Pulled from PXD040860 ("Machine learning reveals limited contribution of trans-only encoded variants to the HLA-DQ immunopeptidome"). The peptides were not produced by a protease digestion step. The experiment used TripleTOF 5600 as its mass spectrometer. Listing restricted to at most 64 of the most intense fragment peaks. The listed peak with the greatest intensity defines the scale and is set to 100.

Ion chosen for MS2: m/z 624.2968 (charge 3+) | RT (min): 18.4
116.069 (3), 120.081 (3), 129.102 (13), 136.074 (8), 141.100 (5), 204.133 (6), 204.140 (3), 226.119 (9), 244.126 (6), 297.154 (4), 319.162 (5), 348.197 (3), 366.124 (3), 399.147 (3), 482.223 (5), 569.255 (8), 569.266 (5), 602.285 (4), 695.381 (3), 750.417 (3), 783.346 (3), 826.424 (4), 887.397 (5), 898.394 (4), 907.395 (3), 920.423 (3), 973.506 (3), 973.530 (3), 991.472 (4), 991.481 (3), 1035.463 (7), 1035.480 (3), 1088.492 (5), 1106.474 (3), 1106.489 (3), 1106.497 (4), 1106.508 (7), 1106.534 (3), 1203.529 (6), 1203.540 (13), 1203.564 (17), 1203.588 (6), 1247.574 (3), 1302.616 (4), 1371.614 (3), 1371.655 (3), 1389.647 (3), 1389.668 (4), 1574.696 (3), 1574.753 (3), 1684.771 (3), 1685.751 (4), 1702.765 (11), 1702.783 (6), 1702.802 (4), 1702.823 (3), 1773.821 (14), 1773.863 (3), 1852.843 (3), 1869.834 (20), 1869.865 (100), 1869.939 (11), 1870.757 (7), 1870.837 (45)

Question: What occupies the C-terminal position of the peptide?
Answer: Glycine, i.e. G.

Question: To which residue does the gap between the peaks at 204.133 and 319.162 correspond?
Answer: A gap of 115.029 fits aspartate (D), residue mass 115.027.

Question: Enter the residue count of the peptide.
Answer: Residue count: 16.

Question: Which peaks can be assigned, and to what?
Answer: 204.133 y2, 319.162 y3, 482.223 y4, 569.255 y5, 783.346 y7, 898.394 y8, 1574.696 y13, 1702.783 y14, 1773.821 y15, 887.397 y15(2+), 297.154 b3, 695.381 b6, 348.197 b6(2+), 826.424 b7, 973.506 b8, 1088.492 b9, 1203.540 b10, 602.285 b10(2+), 1302.616 b11, 1389.647 b12, 1684.771 y14-18, 1685.751 y14-17, 1371.655 b12-18, 141.100 a2, 1870.837 p, 366.124 internal-SYD, 120.081 Imm-F, 136.074 Imm-Y

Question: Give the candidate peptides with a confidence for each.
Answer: PAQIREMFDDVSYDKG
Reliability: very high, 99%
Close rivals: none in contention